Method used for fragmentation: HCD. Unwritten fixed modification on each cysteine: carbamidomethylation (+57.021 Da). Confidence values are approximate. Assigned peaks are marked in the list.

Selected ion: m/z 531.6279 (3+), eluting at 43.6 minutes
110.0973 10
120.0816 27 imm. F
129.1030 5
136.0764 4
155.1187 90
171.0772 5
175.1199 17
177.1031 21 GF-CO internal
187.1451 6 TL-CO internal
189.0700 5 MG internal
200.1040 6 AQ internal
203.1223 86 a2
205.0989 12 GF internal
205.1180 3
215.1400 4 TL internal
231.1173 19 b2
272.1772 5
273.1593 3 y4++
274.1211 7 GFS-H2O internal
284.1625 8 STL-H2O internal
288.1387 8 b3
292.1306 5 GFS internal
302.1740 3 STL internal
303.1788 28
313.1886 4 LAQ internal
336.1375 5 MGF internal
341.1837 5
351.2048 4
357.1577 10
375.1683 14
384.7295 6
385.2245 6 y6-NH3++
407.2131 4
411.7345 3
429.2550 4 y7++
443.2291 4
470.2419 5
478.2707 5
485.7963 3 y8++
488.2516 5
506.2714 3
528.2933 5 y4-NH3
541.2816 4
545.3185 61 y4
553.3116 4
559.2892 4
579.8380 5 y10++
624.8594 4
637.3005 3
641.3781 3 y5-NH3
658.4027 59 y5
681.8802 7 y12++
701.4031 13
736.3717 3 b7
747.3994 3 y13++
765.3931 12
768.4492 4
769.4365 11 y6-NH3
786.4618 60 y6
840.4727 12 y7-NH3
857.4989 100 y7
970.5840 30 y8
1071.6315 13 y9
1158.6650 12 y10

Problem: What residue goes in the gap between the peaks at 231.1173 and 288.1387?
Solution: A difference of 57.0214 is observed; it matches glycine (G), residue mass 57.0215.

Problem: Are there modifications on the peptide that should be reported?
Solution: No, none.

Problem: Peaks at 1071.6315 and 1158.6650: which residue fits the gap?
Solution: Observed difference: 87.0335. Matching residue: serine (S). Residue mass: 87.0320.

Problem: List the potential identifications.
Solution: VMGFSTLAQLKQRN (0.99)